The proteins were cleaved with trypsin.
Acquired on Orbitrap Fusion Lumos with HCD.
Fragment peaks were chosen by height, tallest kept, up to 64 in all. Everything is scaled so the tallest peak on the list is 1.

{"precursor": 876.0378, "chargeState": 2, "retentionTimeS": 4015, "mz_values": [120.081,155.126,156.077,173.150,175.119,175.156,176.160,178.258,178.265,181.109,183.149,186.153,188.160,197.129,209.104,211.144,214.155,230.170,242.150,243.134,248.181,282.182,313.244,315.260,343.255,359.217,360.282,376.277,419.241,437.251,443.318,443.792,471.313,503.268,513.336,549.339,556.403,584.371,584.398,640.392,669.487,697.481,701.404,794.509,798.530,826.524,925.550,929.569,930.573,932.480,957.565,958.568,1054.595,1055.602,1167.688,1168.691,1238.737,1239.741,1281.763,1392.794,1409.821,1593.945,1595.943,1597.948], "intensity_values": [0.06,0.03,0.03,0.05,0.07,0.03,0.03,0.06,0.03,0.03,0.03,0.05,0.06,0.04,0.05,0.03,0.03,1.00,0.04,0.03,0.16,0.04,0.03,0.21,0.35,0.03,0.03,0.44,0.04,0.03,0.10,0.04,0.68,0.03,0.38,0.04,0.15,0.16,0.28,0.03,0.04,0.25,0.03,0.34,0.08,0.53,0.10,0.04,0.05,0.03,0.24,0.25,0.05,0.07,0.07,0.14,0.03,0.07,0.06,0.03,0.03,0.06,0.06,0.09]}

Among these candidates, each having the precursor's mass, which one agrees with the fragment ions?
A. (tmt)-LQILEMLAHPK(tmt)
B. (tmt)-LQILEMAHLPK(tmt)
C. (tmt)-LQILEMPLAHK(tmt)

Option: C; peptide: (tmt)-LQILEMPLAHK(tmt).

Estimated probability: 0.99
Assigned peaks: 376.28: y1 +K(tmt), 513.34: y2 +H, 584.37: y3 +A, 794.51: y5 +PL, 925.55: y6 +M, 1054.60: y7 +E, 343.26: b1 +(tmt)-L, 471.31: b2 +Q, 584.40: b3 +I, 697.48: b4 +L, 826.52: b5 +E, 957.57: b6 +M, 1238.74: b9 +PLA, 315.26: a1, 443.32: a2, 556.40: a3, 669.49: a4, 798.53: a5, 929.57: a6, 181.11: int AH-CO, 183.15: int PL-CO, 209.10: int AH, 211.14: int PL, 214.16: int QI-CO, 242.15: int QI, 243.13: int LE, 282.18: int PLA, 419.24: int PLAH, 230.17: tag ion, 958.57: b6 13C